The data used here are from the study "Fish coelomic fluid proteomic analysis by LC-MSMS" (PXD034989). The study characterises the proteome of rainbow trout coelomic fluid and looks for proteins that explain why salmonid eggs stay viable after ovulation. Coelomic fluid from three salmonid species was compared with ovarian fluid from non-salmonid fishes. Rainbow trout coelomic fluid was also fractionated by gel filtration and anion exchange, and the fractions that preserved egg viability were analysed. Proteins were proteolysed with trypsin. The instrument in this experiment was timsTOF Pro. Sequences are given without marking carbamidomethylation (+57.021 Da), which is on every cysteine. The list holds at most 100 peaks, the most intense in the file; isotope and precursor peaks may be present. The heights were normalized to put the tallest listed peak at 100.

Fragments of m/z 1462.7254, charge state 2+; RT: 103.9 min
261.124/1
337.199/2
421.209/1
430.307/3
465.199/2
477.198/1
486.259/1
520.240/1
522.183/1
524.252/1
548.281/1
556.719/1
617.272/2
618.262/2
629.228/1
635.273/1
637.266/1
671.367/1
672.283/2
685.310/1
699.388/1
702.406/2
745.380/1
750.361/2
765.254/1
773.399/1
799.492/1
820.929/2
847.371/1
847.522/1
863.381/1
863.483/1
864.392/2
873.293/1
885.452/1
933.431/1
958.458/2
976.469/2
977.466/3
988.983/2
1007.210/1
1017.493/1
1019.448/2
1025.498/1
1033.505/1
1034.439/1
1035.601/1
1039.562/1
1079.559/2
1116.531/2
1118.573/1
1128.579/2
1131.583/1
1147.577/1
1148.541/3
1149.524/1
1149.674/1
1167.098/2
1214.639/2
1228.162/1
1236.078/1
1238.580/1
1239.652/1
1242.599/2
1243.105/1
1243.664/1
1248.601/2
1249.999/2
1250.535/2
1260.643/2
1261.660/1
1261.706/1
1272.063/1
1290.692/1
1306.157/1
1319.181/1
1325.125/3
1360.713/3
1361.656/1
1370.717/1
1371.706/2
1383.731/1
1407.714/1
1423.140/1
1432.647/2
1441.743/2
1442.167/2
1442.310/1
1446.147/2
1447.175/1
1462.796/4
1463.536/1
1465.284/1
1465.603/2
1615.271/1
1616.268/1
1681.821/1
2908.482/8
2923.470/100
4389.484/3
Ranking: {"DATM[+15.9949]SILDIGLLTGFIVDTDDLNQLSK": "low"}
Observed mass: 2923.436 Da
Ion assignments:
522.18  b5
617.27  b6-H2O
635.27  b6
702.41  y6
745.38  y13-H2O++
863.38  b8
958.46  b9-H2O
976.47  b9
1033.51  b10
1128.58  b11-H2O
1148.54  y10
1319.18  y24++
1360.71  b13